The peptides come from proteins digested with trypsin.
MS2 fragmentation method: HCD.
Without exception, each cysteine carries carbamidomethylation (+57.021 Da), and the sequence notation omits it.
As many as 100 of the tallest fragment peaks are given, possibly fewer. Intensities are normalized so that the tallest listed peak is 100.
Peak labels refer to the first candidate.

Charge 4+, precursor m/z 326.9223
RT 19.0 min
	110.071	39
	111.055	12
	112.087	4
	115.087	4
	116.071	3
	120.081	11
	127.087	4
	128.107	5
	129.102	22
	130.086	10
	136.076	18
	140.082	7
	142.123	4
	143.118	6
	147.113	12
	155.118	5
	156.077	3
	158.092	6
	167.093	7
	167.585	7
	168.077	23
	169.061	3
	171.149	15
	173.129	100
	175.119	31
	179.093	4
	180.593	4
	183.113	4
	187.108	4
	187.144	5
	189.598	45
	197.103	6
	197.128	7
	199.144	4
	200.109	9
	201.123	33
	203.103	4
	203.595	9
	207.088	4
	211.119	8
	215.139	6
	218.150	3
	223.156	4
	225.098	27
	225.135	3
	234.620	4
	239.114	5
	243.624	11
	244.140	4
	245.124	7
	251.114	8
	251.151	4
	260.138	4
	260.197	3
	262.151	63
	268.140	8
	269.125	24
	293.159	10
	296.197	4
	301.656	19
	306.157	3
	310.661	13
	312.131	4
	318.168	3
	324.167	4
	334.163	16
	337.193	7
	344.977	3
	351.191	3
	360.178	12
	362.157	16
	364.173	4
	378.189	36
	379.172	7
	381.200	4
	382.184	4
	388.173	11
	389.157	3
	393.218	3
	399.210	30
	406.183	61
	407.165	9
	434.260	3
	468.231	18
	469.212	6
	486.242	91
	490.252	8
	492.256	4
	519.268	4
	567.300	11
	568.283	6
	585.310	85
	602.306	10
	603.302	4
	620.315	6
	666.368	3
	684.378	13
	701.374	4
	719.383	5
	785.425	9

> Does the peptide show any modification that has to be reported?
Yes, it carries cyclisation to pyroglutamate on the N-terminus.

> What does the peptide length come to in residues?
12 residues long.

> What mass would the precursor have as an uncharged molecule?
In daltons, 1303.660, from (m/z − 1.00728) × 4.

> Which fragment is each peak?
y1 = 175.119; y2 = 262.151; y3 = 399.210; y3^2+ = 200.109; y4 = 486.242; y4^2+ = 243.624; y5 = 585.310; y5^2+ = 293.159; y6 = 684.378; y7 = 785.425; y7^2+ = 393.218; b2 = 169.061; b4 = 407.165; y1-NH3 = 158.092; y2-H2O = 244.140; y2-NH3 = 245.124; y3-H2O = 381.200; y3-NH3 = 382.184; y4-H2O = 468.231; y4-NH3 = 469.212; y4-H2O^2+ = 234.620; y5-H2O = 567.300; y5-NH3 = 568.283; y6-H2O = 666.368; b4-H2O = 389.157; a4 = 379.172; internal VSH-H2O = 306.157; internal SHS = 312.131; internal VSH = 324.167; imm H = 110.071; imm R-NH3 = 112.087

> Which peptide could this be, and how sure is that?
(pyro)-QGTHITVVSHSR
Assignment confidence: 99%

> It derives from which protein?
Pyruvate dehydrogenase E1 component subunit beta, mitochondrial (PDHB, P11177), residues 233 to 244.

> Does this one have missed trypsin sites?
The peptide contains none.

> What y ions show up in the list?
y1, y2, y3, y4, y5, y6 and y7.

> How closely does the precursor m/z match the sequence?
Computed m/z 326.9231, giving -2.4 ppm error.